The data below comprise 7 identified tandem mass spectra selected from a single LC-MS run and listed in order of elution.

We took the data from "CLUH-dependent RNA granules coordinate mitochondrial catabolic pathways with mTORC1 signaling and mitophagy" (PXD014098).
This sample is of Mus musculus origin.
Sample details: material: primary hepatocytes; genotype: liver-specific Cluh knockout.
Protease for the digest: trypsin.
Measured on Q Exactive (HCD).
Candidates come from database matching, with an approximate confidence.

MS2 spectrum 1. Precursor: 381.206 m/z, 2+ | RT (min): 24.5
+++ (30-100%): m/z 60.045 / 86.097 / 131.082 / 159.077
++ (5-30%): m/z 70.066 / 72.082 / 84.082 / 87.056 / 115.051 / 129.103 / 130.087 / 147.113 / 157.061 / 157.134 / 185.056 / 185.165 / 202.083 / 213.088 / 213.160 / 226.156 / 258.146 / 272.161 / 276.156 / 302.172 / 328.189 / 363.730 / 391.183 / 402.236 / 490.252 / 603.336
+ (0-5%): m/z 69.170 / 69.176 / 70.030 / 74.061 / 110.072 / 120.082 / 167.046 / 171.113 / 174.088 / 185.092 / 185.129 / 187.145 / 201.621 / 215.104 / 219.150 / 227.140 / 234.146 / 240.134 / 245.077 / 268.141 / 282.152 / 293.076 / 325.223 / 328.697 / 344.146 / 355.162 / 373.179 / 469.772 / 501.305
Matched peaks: y1 +K 147.113, y2 +E 276.156, y3 +D 391.183, y4 +V 490.252, y5 +L 603.336, y5 2+ 302.172, b2 +SA 159.077, b3 +L 272.161, y1-H2O 129.103, y1-NH3 130.087, y2-H2O 258.146, a1 60.045, a2 131.082, internal AL-CO 157.134, internal AL 185.129, internal LV-CO 185.165, internal LV 213.160, internal VD 215.104, internal DE 245.077, internal LVD 328.189, internal VDE 344.146, immonium V 72.082, immonium K-NH3 84.082, immonium L/I 86.097
Putative peptide: SALVDEK
How sure: high, 99%
Intensity explained: 72% | Observed mass: 760.397 Da | Stretches of unproven order: S1-A2

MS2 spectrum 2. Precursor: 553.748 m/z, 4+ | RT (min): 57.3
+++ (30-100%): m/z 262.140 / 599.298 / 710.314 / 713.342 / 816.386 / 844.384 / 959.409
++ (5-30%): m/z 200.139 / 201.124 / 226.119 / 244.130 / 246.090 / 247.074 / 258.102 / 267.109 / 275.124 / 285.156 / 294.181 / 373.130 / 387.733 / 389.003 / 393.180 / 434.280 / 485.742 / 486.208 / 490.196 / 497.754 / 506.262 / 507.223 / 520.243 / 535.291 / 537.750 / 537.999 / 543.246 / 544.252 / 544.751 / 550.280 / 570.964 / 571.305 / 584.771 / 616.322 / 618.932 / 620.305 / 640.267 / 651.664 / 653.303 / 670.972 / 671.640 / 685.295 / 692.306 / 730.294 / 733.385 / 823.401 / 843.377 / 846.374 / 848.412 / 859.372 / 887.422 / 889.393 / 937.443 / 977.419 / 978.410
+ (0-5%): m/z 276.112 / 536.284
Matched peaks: y2 +FK 294.181, y8 2+ 485.742, y9 2+ +D 543.246, y11 2+ +HM(+15.99) 685.295, y16 3+ 692.306, b2 +HH 275.124, b5 +EYY 730.294, b6 +L 843.377, b15 3+ 640.267, y11-CH4SO 2+ 653.303, p-CH4SO 4+ 537.750, p-CH4SO 4+ iso1 537.999
Putative peptide: HHEYYLHM(+15.99)DGRGNYEFK
How sure: fairly high, 90%
Intensity explained: 15% | Observed mass: 2210.963 Da | Stretches of unproven order: E3-Y5, H7-M8, G10-E15, F16-K17

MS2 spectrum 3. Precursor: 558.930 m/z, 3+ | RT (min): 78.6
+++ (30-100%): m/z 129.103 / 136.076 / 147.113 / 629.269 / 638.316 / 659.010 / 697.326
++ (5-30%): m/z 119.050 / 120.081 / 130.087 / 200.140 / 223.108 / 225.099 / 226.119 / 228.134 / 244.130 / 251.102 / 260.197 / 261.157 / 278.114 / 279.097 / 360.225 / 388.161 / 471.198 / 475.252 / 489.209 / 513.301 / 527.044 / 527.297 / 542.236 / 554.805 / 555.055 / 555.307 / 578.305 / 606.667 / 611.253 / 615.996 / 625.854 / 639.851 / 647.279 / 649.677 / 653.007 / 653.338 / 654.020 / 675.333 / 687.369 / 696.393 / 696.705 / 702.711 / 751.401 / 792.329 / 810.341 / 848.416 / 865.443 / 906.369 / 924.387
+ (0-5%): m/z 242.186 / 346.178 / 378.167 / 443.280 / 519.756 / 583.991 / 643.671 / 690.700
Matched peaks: y1 +K 147.113, y2 +N 261.157, y3 +V 360.225, y4 +D 475.252, y5 +Y 638.316, y6 +I 751.401, y7 +N 865.443, b2 +HS 225.099, b3 +Y 388.161, b4 +T 489.209, b6 +AS 647.279, b7 +Y 810.341, b8 +N 924.387, y1-H2O 129.103, y1-NH3 130.087, y2-NH3 244.130, y7-NH3 848.416, b4-H2O 471.198, b5-H2O 542.236, b6-H2O 629.269, b7-H2O 792.329, b8-H2O 906.369, internal NI-CO 200.140, internal SY-CO 223.108, internal NI 228.134, internal SY 251.102, internal YN 278.114, internal YD 279.097, internal YDV 378.167, immonium Y 136.076
Putative peptide: HSYTASYNIYDVNK
How sure: high, 99%
Intensity explained: 55% | Observed mass: 1673.768 Da | Stretches of unproven order: H1-S2, A5-S6

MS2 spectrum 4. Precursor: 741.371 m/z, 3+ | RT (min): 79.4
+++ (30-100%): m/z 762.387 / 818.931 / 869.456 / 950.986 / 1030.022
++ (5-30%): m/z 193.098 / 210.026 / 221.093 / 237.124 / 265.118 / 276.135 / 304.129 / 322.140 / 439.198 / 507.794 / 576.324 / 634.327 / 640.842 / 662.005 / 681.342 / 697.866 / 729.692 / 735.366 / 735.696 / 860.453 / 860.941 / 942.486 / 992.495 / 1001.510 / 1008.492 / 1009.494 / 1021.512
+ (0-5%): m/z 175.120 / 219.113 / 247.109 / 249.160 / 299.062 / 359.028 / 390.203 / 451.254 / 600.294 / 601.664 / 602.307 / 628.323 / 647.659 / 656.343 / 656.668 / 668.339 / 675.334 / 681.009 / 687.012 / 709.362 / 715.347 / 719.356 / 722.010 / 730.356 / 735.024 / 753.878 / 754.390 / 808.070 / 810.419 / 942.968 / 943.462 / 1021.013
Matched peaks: y1 +R 175.120, y7 2+ 451.254, y8 2+ +L 507.794, y9 2+ +H 576.324, y10 2+ +E 640.842, y11 2+ +N 697.866, y12 2+ +E 762.387, y13 2+ +L 818.931, y14 2+ +T 869.456, y15 2+ +Y 950.986, y15 3+ 634.327, y16 2+ +T 1001.510, y17 2+ +G 1030.022, y17 3+ 687.012, b2 +YG 221.093, b3 +T 322.140, y12-NH3 2+ 753.878, y13-NH3 2+ 810.419, y14-H2O 2+ 860.453, y14-NH3 2+ 860.941, y17-H2O 2+ 1021.013, y17-NH3 2+ 1021.512, b3-H2O 304.129, a2 193.098, p-H2O 3+ 735.366, p-NH3 3+ 735.696, internal TY-CO 237.124, internal TY-H2O 247.109, internal TY 265.118
Putative peptide: YGTYTLENEHLNRLQSQR
How sure: high, 99%
Intensity explained: 78% | Observed mass: 2221.091 Da | Stretches of unproven order: N12-Q17

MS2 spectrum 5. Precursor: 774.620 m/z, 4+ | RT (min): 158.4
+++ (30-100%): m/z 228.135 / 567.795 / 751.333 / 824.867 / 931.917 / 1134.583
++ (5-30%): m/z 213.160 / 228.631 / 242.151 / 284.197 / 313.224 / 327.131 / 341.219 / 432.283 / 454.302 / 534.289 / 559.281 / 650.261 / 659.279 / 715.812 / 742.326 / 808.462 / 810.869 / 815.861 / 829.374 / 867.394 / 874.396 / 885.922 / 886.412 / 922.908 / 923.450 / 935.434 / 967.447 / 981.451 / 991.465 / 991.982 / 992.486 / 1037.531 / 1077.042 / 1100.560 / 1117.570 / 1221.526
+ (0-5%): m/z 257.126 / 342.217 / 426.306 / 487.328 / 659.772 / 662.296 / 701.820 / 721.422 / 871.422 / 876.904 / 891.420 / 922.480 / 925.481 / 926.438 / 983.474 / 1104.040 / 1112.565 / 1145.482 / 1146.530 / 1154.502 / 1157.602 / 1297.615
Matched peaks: y4 487.328, y6 +SF 721.422, y7 +S 808.462, y9 +ND 1037.531, y10 +P 1134.583, y10 2+ 567.795, b9 1145.482, b11 2+ +GD 659.279, b12 2+ +L 715.812, b13 2+ +A 751.333, b14 2+ +F 824.867, b15 2+ +V 874.396, b16 2+ +D 931.917, b17 2+ +V 981.451, y10-NH3 1117.570, y10-NH3 2+ 559.281, b11-H2O 2+ 650.261, b13-H2O 2+ 742.326, b14-H2O 2+ 815.861, b16-H2O 2+ 922.908, internal IV 213.160, internal QI 242.151, internal PND 327.131, internal QIV 341.219
Putative peptide: ETEYDVRDHGDLAFVDVPNDSSFQIVK
How sure: fairly high, 90%
Intensity explained: 59% | Observed mass: 3094.451 Da | Stretches of unproven order: E1-H9, G10-D11, N19-D20, S22-F23, Q24-K27

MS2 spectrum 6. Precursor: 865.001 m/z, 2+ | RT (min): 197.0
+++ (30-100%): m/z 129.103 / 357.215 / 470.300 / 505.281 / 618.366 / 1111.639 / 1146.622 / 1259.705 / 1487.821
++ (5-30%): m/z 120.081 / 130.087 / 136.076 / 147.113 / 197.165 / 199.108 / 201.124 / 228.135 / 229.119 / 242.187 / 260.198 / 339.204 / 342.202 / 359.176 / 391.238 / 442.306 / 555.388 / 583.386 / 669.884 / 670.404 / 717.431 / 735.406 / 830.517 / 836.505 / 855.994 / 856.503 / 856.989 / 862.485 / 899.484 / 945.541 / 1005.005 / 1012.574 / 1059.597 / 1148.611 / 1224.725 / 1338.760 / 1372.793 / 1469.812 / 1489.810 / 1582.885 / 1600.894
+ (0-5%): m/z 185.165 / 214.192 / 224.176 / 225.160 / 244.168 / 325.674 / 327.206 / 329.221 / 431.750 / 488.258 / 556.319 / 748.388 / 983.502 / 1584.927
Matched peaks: y1 +K 147.113, y2 +L 260.198, y3 +M 391.238, y4 +N 505.281, y5 +I 618.366, y6 +V 717.431, y7 +L 830.517, y8 +D 945.541, y9 +N 1059.597, y10 +S 1146.622, y11 +L 1259.705, y12 +I 1372.793, y13 +D 1487.821, y14 +L 1600.894, b2 +KL 242.187, b3 +D 357.215, b4 +I 470.300, b5 +L 583.386, b8 +SND 899.484, b9 +L 1012.574, b10 +V 1111.639, b10 2+ 556.319, b11 +I 1224.725, b12 +N 1338.760, b12 2+ 669.884, b13 +M 1469.812, b13 2+ 735.406, b14 +L 1582.885, y1-H2O 129.103, y1-NH3 130.087, y4-NH3 488.258, b2-H2O 224.176, b2-NH3 225.160, b3-H2O 339.204, a2 214.192, a3 329.221, a4 442.306, a5 555.388, p-H2O 2+ 855.994, internal LS 201.124, internal IN 228.135, internal LD 229.119, internal VIN 327.206, internal LDI 342.202, internal INM 359.176, p-H2O 2+ iso1 856.503
Putative peptide: KLDILSNDLVINMLK
How sure: high, 99%
Intensity explained: 85% | Observed mass: 1727.987 Da | Stretches of unproven order: none

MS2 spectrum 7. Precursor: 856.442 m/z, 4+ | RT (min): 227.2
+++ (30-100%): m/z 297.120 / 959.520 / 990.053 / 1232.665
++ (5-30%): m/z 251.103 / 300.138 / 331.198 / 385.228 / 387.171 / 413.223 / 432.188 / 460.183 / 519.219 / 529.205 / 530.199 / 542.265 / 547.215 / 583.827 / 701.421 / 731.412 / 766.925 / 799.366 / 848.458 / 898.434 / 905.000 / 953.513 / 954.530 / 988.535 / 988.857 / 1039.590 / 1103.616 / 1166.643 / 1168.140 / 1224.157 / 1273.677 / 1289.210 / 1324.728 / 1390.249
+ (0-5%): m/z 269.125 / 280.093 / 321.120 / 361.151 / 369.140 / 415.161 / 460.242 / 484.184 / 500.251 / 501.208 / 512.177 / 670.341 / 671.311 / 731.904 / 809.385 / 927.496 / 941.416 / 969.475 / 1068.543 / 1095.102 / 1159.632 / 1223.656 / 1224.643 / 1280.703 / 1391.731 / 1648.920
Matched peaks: y3 +PSK 331.198, y4 +E 460.242, y6 +KL 701.421, y13 2+ 731.412, y14 2+ +A 766.925, y15 2+ +Y 848.458, y16 2+ +I 905.000, y17 2+ +V 954.530, y18 2+ +A 990.053, y19 2+ +V 1039.590, y20 2+ +Q 1103.616, y21 2+ +E 1168.140, y22 2+ +E 1232.665, y23 2+ +I 1289.210, y24 2+ +A 1324.728, y25 2+ +M 1390.249, y26 3+ +P 959.520, y27 3+ +S 988.535, b3 +(-17.03)-QGQ 297.120, b4 +Y 460.183, b5 +S 547.215, y20-NH3 2+ 1095.102, y21-NH3 2+ 1159.632, y22-H2O 2+ 1223.656, y22-NH3 2+ 1224.157, y23-NH3 2+ 1280.703, b3-NH3 280.093, b5-H2O 529.205, b9-H2O 941.416, a3 269.125, a4 432.188, a5 519.219, internal YS 251.103, internal PMA 300.138, internal SPMA 387.171, internal PMAI 413.223, internal PMAIE 542.265, internal PMAIEE 671.311
Putative peptide: (-17.03)-QGQYSPMAIEEQVAVIYAGVRGYLDKLEPSK
How sure: high, 99%
Intensity explained: 83% | Observed mass: 3421.739 Da | Stretches of unproven order: Q1-Q3, G19-D25, K26-L27, P29-K31